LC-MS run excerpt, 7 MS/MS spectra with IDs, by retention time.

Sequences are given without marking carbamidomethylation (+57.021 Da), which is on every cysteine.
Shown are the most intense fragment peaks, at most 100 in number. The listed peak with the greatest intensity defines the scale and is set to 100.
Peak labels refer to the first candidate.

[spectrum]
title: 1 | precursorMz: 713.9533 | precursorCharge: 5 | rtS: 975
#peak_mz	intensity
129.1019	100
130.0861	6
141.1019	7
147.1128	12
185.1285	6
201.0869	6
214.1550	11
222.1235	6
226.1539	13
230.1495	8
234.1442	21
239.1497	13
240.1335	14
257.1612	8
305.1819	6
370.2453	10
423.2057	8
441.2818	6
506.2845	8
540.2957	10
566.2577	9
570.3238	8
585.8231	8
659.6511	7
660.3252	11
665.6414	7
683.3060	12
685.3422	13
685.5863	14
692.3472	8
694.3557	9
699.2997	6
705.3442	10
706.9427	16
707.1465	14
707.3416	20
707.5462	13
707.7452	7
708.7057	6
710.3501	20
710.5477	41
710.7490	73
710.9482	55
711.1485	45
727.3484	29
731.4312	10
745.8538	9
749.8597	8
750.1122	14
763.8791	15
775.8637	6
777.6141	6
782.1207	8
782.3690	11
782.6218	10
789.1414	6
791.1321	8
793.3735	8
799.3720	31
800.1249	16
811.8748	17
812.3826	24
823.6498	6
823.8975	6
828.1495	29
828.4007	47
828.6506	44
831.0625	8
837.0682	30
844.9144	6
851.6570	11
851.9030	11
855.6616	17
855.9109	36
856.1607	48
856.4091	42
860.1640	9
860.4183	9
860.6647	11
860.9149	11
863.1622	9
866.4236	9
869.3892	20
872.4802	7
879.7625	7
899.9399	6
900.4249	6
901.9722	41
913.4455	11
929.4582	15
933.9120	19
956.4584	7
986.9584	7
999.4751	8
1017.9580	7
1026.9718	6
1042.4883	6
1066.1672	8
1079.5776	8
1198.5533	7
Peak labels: 147.11 is y1 +K, 234.14 is y2 +S, 305.18 is y3 +A, 566.26 is y5 +CT, 683.31 is y12 2+, 811.87 is y14 2+ +KE, 869.39 is y15 2+ +D, 933.91 is y16 2+ +E, 665.64 is y17 3+ +K, 727.35 is y19 3+ +KG, 1198.55 is y21 2+ +TD, 799.37 is y21 3+, 837.07 is y22 3+ +I, 879.76 is y23 3+ +K, 913.45 is y24 3+ +T, 956.46 is y25 3+ +E, 999.48 is y26 3+ +E, 1042.49 is y27 3+ +E, 1066.17 is y28 3+ +A, 257.16 is b2 +KQ, 370.25 is b3 +L, 441.28 is b4 +A, 570.32 is b5 +E, 828.40 is b7 +EE, 929.46 is b8 +T, 585.82 is b10 2+ +KI, 129.10 is y1-H2O, 130.09 is y1-NH3, 1017.96 is y18-NH3 2+, 239.15 is b2-H2O, 240.13 is b2-NH3, 685.34 is b12-NH3 2+, 710.35 is parent-H2O 5+, 710.55 is parent-NH3 5+, 710.75 is parent-NH3 5+ isotope, 710.95 is parent-NH3 5+ 2nd isotope, 711.15 is parent-NH3 5+ 3rd isotope, 812.38 is y14 2+ isotope
Proposed peptide: KQLAEEETKITDKGKEDKENRDQSAQCTASK
How sure: 99%
Order taken from the database: K1-Q2, T11-D12, K13-G14, K18-E19, N20-Q26, C27-T28

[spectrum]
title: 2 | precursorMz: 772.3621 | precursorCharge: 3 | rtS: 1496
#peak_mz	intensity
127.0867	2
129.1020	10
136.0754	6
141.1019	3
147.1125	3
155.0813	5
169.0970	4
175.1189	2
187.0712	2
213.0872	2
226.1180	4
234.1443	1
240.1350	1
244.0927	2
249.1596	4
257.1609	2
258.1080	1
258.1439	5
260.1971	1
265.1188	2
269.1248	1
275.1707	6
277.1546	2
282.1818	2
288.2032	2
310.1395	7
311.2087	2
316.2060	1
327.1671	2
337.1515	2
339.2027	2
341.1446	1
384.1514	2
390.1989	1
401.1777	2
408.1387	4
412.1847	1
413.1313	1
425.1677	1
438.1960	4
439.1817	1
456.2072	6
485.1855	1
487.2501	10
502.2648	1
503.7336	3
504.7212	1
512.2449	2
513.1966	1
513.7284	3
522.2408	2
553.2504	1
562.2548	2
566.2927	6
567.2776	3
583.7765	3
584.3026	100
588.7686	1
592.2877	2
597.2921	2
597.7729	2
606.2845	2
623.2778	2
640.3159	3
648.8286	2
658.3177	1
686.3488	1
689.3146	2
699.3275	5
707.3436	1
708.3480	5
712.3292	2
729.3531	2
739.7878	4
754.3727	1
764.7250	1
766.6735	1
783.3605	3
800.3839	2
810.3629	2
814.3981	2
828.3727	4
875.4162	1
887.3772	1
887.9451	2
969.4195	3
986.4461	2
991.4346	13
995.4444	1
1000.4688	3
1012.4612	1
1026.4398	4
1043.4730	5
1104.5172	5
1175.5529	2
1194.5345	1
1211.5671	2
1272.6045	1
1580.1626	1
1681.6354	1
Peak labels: 147.11 is y1 +K, 275.17 is y2 +Q, 390.20 is y3 +D, 487.25 is y4 +P, 584.30 is y5 +P, 699.33 is y6 +D, 828.37 is y7 +E, 991.43 is y8 +Y, 1104.52 is y9 +L, 1175.55 is y10 +A, 1272.60 is y11 +P, 401.18 is b3 +(+43.01)-KND, 658.32 is b5 +KE, 729.35 is b6 +A, 800.38 is b7 +A, 986.45 is b9 +GE, 1043.47 is b10 +G, 522.24 is b10 2+, 1211.57 is b12 +PA, 606.28 is b12 2+, 129.10 is y1-H2O, 257.16 is y2-H2O, 258.14 is y2-NH3, 566.29 is y5-H2O, 567.28 is y5-NH3, 810.36 is y7-H2O, 269.12 is b2-NH3, 384.15 is b3-NH3, 512.24 is b4-NH3, 712.33 is b6-NH3, 783.36 is b7-NH3, 969.42 is b9-NH3, 1026.44 is b10-NH3, 513.73 is b10-NH3 2+, 562.25 is b11-NH3 2+, 1194.53 is b12-NH3, 597.77 is b12-NH3 2+, 127.09 is int GP-CO, 141.10 is int PA-CO, 155.08 is int GP, 169.10 is int PA, 187.07 is int GE, 213.09 is int DP, 226.12 is int GPA, 244.09 is int DQ, 249.16 is int LY-CO, 258.11 is int AGE, 277.15 is int LY, 282.18 is int PAL, 310.14 is int DPP, 339.20 is int GPAL, 341.14 is int PDQ, 408.14 is int YED, 425.17 is int DPPD, 438.20 is int PPDQ, 439.18 is int EDPP, 689.31 is int PALYED, 136.08 is imm. Y
Proposed peptide: (+43.01)-KNDKEAAGEGPALYEDPPDQK
How sure: 99%
Order taken from the database: K1-D3, K4-E5, G8-E9

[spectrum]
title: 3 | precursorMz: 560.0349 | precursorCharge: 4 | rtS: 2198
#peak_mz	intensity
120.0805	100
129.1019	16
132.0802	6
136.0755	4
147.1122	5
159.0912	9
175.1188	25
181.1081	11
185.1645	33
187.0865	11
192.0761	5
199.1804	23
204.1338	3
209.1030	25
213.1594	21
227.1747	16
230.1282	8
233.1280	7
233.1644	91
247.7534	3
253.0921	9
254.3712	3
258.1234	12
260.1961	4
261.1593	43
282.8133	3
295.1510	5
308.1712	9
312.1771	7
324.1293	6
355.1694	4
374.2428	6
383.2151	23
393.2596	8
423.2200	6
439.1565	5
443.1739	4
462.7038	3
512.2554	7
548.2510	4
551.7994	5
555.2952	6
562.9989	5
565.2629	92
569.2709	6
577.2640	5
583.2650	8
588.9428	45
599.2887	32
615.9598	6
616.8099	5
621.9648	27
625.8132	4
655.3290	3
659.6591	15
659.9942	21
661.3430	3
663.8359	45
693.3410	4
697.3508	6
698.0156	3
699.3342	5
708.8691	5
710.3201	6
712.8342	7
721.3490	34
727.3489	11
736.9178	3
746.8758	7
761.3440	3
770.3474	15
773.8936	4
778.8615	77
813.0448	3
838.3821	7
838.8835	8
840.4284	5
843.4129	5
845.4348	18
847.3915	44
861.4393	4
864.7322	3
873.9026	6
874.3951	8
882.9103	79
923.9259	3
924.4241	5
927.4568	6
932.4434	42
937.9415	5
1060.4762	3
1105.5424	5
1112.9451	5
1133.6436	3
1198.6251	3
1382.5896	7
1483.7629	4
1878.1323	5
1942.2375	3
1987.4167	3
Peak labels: 175.12 is y1 +R, 312.18 is y2 +H, 383.22 is y3 +A, 512.26 is y4 +E, 599.29 is y5 +S, 727.35 is y6 +Q, 840.43 is y7 +L, 927.46 is y8 +S, 663.84 is y11 2+ +GRW, 721.35 is y12 2+ +D, 778.86 is y13 2+ +D, 847.39 is y14 2+ +H, 565.26 is y14 3+, 882.91 is y15 2+ +A, 588.94 is y15 3+, 932.44 is y16 2+ +V, 621.96 is y16 3+, 659.66 is y17 3+ +I, 697.35 is y18 3+ +L, 261.16 is b2 +FL, 374.24 is b3 +I, 295.15 is y2-NH3, 710.32 is y6-NH3, 355.17 is y6-H2O 2+, 712.83 is y12-NH3 2+, 770.35 is y13-NH3 2+, 838.38 is y14-H2O 2+, 838.88 is y14-NH3 2+, 873.90 is y15-H2O 2+, 874.40 is y15-NH3 2+, 923.93 is y16-NH3 2+, 233.16 is a2, 181.11 is int AH-CO, 185.16 is int IV-CO, 199.18 is int LI-CO, 209.10 is int AH, 213.16 is int IV, 227.17 is int LI, 253.09 is int HD, 308.17 is int VAH, 324.13 is int AHD, 439.16 is int AHDD, 120.08 is imm. F, 159.09 is imm. W, 659.99 is y17 3+ isotope, 924.42 is y16-NH3 2+ isotope
Proposed peptide: FLIVAHDDGRWSLQSEAHR
How sure: 99%
Order taken from the database: G9-W11

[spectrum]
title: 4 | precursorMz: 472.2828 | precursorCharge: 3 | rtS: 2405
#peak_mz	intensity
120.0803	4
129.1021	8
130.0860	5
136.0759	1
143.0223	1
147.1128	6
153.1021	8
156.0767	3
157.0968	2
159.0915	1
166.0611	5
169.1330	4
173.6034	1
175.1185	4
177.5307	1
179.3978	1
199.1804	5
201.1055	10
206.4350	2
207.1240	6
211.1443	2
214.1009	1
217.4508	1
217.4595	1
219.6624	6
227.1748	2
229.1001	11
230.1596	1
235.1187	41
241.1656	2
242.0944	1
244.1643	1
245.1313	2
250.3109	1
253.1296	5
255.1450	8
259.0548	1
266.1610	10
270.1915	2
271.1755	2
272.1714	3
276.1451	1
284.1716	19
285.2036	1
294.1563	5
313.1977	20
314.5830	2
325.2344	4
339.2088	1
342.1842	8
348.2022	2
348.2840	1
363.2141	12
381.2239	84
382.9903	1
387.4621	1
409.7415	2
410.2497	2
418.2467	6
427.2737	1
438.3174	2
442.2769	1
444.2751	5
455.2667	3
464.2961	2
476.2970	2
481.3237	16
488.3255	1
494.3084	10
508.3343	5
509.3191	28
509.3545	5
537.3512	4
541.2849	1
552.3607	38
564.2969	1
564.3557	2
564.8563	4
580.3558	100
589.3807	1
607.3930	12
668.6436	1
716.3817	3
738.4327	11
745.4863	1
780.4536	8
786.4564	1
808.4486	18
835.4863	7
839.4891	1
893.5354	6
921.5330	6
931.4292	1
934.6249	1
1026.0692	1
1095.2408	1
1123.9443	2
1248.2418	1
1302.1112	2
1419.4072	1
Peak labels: 147.11 is y1 +K, 284.17 is y2 +H, 381.22 is y3 +P, 494.31 is y4 +I, 607.39 is y5 +L, 738.43 is y6 +M, 835.49 is y7 +P, 418.25 is y7 2+, 157.10 is b1 +(+43.01)-L, 313.20 is b2 +R, 410.25 is b3 +P, 509.32 is b4 +V, 580.36 is b5 +A, 339.21 is b6 2+ +P, 808.45 is b7 +M, 921.53 is b8 +L, 130.09 is y1-NH3, 266.16 is y2-H2O, 363.21 is y3-H2O, 476.30 is y4-H2O, 129.10 is a1, 285.20 is a2, 481.32 is a4, 552.36 is a5, 780.45 is a7, 893.54 is a8, 199.18 is int LI-CO, 201.11 is int PM-CO, 207.12 is int PH-CO, 211.14 is int IP, 227.17 is int LI, 229.10 is int PM, 235.12 is int PH, 245.13 is int ML, 342.18 is int PML, 348.20 is int IPH, 455.27 is int PMLI
Proposed peptide: (+43.01)-LRPVAPMLIPHK
How sure: 99%
Order taken from the database: none

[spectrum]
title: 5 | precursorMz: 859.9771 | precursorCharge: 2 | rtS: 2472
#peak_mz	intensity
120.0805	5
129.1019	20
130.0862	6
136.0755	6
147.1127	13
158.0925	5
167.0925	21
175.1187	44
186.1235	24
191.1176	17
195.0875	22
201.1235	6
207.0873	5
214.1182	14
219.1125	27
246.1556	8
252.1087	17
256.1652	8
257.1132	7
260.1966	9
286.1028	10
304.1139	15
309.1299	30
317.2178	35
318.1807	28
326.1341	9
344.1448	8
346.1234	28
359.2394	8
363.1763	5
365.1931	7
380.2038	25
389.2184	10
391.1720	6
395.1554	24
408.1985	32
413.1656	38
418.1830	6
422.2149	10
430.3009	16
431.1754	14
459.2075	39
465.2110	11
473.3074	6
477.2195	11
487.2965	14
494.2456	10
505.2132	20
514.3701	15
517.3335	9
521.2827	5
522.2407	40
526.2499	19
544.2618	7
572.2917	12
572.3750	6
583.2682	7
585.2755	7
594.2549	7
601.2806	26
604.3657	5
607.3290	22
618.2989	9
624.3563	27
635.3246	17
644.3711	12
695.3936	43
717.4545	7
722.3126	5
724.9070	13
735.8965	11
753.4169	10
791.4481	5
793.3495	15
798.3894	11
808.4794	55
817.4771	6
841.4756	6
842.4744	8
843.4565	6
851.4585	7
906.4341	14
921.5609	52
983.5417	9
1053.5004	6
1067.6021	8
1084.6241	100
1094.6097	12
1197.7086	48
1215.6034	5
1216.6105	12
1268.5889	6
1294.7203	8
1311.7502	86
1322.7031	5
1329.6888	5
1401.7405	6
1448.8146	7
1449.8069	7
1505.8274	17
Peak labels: 175.12 is y1 +R, 246.16 is y2 +A, 359.24 is y3 +L, 487.30 is y4 +Q, 624.36 is y5 +H, 695.39 is y6 +A, 808.48 is y7 +L, 921.56 is y8 +I, 1084.62 is y9 +Y, 1197.71 is y10 +I, 1311.75 is y11 +N, 1448.81 is y12 +H, 724.91 is y12 2+, 1505.83 is y13 +G, 753.42 is y13 2+, 214.12 is b2 +NV, 408.20 is b4 +GH, 522.24 is b5 +N, 635.32 is b6 +I, 798.39 is b7 +Y, 158.09 is y1-NH3, 607.33 is y5-NH3, 791.45 is y7-NH3, 1067.60 is y9-NH3, 1294.72 is y11-NH3, 391.17 is b4-NH3, 505.21 is b5-NH3, 618.30 is b6-NH3, 186.12 is a2, 380.20 is a4, 494.25 is a5, 851.46 is parent-NH3 2+, 167.09 is int GH-CO, 195.09 is int GH, 252.11 is int HN, 309.13 is int GHN, 365.19 is int HNI, 422.21 is int GHNI, 136.08 is imm. Y, 1449.81 is y12 isotope
Proposed peptide: NVGHNIYILAHQLAR
How sure: 99%
Order taken from the database: N1-V2

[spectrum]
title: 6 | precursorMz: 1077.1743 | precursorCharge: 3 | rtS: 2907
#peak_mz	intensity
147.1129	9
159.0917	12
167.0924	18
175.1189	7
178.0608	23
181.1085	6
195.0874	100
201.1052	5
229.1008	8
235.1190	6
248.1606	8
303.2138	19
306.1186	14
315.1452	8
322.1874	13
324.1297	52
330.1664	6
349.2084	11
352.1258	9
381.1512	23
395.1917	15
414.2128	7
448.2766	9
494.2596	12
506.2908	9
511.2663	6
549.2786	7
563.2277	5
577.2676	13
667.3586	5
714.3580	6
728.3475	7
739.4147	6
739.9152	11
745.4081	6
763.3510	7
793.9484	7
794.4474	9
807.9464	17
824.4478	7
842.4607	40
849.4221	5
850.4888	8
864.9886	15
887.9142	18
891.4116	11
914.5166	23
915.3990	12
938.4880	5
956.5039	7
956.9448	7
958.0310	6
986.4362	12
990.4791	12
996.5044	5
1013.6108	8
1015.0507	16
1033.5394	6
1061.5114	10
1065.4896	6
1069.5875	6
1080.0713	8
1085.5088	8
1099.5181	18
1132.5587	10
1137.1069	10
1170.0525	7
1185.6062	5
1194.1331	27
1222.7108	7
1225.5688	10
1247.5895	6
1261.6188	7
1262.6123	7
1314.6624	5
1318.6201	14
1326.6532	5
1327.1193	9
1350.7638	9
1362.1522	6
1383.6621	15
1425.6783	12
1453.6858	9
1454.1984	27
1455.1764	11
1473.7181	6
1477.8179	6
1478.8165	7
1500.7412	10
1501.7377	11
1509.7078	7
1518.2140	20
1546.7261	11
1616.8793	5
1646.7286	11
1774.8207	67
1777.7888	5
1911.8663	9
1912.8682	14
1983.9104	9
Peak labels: 147.11 is y1 +K, 303.21 is y2 +R, 915.40 is y7, 986.44 is y8 +A, 1099.52 is y9 +L, 1326.65 is y11 +NI, 1383.66 is y12 +G, 1546.73 is y13 +Y, 1774.82 is y15 +PM, 887.91 is y15 2+, 1911.87 is y16 +H, 1170.05 is y20 2+, 1327.12 is y22 2+ +WQ, 1453.69 is y25 2+ +GPV, 1518.21 is y26 2+ +E, 195.09 is b2 +GH, 324.13 is b3 +E, 381.15 is b4 +G, 577.27 is b6 +PV, 763.35 is b7 +W, 891.41 is b8 +Q, 990.48 is b9 +V, 1061.51 is b10 +A, 1247.59 is b11 +W, 1318.62 is b12 +A, 728.35 is b13 2+ +H, 1225.57 is y21-NH3 2+, 1509.71 is y26-NH3 2+, 306.12 is b3-H2O, 167.09 is a2, 549.28 is a6, 201.11 is int PM-CO, 229.10 is int PM, 235.12 is int HP, 315.15 is int WQ, 414.21 is int VWQ, 511.27 is int PVWQ, 563.23 is int PMYGN, 159.09 is imm. W, 1454.20 is y25 2+ isotope, 1912.87 is y16 isotope
Proposed peptide: GHEGPVWQVAWAHPMYGNILASCSYDRK
How sure: 99%
Order taken from the database: G1-H2, P5-V6, P14-M15, N18-I19, S22-D26
Likely interfering peptide: ALHPREPLPPIQQHIWNMLNPPAEVTTK/3 at m/z 1076.58, with 248.16 is y2, 322.19 is b3, 349.21 is y3, 448.28 is y4, 745.41 is y7, 842.46 is y8, 914.52 is b8, 956.50 is y9, 1069.59 is y10, 1314.66 is y12, 1477.82 is b13, 1500.74 is y13

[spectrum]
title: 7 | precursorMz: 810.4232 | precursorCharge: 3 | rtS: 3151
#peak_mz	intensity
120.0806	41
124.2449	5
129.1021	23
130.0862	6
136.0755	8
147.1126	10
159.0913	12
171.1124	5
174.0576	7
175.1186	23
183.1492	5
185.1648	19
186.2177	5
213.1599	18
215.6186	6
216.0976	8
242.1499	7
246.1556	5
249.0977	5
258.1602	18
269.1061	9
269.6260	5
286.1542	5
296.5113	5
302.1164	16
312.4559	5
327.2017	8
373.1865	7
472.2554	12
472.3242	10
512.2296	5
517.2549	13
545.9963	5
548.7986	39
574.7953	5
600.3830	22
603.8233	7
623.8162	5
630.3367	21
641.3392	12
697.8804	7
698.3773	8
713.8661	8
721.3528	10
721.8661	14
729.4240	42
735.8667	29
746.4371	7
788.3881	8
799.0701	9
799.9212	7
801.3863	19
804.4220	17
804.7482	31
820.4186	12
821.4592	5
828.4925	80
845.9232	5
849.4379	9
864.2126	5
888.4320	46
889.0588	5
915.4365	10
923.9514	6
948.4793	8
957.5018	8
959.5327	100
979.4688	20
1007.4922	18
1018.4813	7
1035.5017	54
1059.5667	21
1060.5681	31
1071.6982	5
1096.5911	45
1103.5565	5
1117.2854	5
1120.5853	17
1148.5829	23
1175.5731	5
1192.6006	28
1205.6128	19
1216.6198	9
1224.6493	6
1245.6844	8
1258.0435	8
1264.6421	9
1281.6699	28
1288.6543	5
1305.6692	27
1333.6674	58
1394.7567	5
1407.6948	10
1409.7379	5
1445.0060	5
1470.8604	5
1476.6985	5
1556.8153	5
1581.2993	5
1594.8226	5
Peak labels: 175.12 is y1 +R, 246.16 is y2 +A, 472.32 is y4 +LL, 600.38 is y5 +Q, 729.42 is y6 +E, 828.49 is y7 +V, 959.53 is y8 +M, 1096.59 is y9 +H, 548.80 is y9 2+, 1224.65 is y10 +Q, 1281.67 is y11 +G, 641.34 is y11 2+, 1394.76 is y12 +L, 697.88 is y12 2+, 799.92 is y14 2+ +GF, 517.25 is b4, 630.34 is b5 +I, 888.43 is b9, 1035.50 is b10 +F, 1148.58 is b11 +L, 574.80 is b11 2+, 1205.61 is b12 +G, 1333.67 is b13 +Q, 735.87 is b14 2+ +H, 801.39 is b15 2+ +M, 915.44 is b17 2+ +VE, 979.47 is b18 2+ +Q, 603.82 is y10-H2O 2+, 1264.64 is y11-NH3, 1018.48 is b10-NH3, 1120.59 is a11, 1305.67 is a13, 804.42 is parent-H2O 3+, 804.75 is parent-NH3 3+, 171.11 is int IG, 185.16 is int VI-CO, 213.16 is int VI, 242.15 is int QL, 269.11 is int HM, 327.20 is int VIGG, 120.08 is imm. F, 698.38 is y12 2+ isotope
Proposed peptide: RCTVIGGSGFLGQHMVEQLLAR
How sure: 99%
Order taken from the database: R1-V4, G6-S8

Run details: The analysed material came from Homo sapiens. Sample conditions: clinical group: histologically normal; time: fetal; material: testis; extract: basic reversed-phase peptide fractionation; method: basic reversed-phase fractionation, LTQ Orbitrap Elite; fraction: 02. Digestion enzyme: trypsin. Fragmentation method: HCD.